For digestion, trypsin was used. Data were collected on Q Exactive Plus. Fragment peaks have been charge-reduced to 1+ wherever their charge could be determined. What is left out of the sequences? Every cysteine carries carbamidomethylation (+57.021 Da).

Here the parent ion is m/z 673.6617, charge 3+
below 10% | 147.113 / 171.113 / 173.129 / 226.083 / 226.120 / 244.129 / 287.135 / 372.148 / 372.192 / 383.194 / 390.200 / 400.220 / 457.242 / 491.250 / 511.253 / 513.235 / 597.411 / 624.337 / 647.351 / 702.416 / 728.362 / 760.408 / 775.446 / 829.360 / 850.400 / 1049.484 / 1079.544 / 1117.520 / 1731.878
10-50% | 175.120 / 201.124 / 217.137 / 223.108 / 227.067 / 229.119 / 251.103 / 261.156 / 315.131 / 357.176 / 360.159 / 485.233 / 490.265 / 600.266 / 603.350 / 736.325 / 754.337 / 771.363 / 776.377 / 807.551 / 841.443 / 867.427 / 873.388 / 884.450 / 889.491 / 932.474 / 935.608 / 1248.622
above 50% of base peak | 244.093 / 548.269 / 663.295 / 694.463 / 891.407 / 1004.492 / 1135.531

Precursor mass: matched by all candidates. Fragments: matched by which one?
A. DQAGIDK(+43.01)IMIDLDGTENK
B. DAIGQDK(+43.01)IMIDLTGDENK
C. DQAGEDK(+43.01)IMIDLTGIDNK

The answer is A. The matched b and y ions number 18 for A, 14 for B and 6 for C.

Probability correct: 0.90
Annotated peaks: 147.113 [y1] | 171.113 [internal-GI] | 201.124 [internal-ID-CO] | 226.083 [b2-H2O] | 227.067 [b2-NH3] | 229.119 [internal-ID] | 244.093 [b2] | 244.129 [y2-NH3] | 261.156 [y2] | 287.135 [a3] | 315.131 [b3] | 357.176 [internal-AGID] | 360.159 [internal-MID] | 372.148 [b4] | 372.192 [y3-H2O] | 390.200 [y3] | 400.220 [internal-IDK(+43.01)] | 457.242 [a5] | 485.233 [b5] | 491.250 [y4] | 548.269 [y5] | 600.266 [b6] | 663.295 [y6] | 754.337 [b7-NH3] | 771.363 [b7] | 776.377 [y7] | 867.427 [b8-NH3] | 873.388 [y8-H2O] | 884.450 [b8] | 891.407 [y8] | 1004.492 [y9] | 1117.520 [y10-H2O] | 1135.531 [y10] | 1248.622 [y11]